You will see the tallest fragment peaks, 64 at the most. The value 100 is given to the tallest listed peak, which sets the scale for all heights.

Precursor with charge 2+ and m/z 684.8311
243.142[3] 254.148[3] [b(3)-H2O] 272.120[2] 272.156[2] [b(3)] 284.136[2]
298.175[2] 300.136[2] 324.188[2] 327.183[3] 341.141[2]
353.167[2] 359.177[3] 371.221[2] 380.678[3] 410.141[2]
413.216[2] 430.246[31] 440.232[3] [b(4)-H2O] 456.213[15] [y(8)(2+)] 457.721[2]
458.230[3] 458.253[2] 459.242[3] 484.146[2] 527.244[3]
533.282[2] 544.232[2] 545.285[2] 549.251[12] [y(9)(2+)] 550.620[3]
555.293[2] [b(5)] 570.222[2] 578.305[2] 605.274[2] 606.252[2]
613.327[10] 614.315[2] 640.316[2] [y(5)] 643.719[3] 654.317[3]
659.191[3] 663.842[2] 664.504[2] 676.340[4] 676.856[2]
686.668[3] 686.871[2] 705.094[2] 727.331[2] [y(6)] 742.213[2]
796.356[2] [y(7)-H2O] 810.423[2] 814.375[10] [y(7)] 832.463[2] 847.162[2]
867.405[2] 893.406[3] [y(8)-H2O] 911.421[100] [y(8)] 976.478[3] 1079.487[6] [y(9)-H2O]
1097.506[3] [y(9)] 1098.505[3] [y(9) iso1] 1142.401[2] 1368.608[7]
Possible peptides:
1. VTAWPSSNTSYR - highly likely, 85%
PTMs: none | Chemical formula: C60H89N17O20 | Precursor mass error: +0.5 ppm | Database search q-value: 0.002 | From protein: GT1/WbuB-like N-acetyl-L-fucosamine transferase (CCNA_03998, A0A0H3IZA3) | Observed mass: 1367.648 Da | Peptide ends: one end was not made by the enzyme | Order not shown by the fragments: V1-A3, N8-R12

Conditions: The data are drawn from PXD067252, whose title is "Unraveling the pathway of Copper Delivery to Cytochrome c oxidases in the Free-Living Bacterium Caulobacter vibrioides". Sample: Caulobacter vibrioides NA1000. Conditions of this sample: strain: NA1000; material: whole cells. Digested with trypsin. The instrument used was timsTOF Pro.